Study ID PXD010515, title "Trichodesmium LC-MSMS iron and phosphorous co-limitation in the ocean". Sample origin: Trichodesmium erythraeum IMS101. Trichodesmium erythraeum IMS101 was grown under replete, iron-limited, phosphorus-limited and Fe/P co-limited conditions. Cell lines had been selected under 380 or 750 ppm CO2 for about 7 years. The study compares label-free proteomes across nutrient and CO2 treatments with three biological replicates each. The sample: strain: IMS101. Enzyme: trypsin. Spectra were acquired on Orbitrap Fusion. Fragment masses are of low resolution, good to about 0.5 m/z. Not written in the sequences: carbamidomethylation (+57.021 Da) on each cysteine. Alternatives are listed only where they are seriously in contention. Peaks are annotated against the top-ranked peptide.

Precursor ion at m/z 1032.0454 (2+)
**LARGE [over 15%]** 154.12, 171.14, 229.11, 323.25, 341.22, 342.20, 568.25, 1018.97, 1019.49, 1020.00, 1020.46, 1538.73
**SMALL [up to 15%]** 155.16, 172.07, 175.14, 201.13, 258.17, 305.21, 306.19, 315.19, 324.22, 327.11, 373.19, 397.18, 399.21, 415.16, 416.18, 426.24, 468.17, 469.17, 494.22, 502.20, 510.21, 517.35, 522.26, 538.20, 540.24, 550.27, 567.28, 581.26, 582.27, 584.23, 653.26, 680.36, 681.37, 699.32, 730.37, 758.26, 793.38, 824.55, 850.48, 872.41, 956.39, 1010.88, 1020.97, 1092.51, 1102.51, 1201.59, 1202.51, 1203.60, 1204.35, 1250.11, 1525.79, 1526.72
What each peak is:
175.14: y1
258.17: b2-H2O
373.19: b3-H2O
502.20: y4
510.21: a4
538.20: b4
1202.51: y10
1525.79: y13
Candidates, best first:
1. KFDFPIITEIEIDNNVR (90%)
Modifications: none
Elemental formula: C94H147N23O29
Monoisotopic mass: 2062.0735 Da
Mass error: +1.3 ppm
Backbone bonds with an ion: 4 of 16
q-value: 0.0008
Source protein: Uncharacterized protein (Tery_2960, Q110F3)
Position in protein: 55-71
Order not shown by the fragments: K1-F4, P5-I7, T8-D13, N14-V16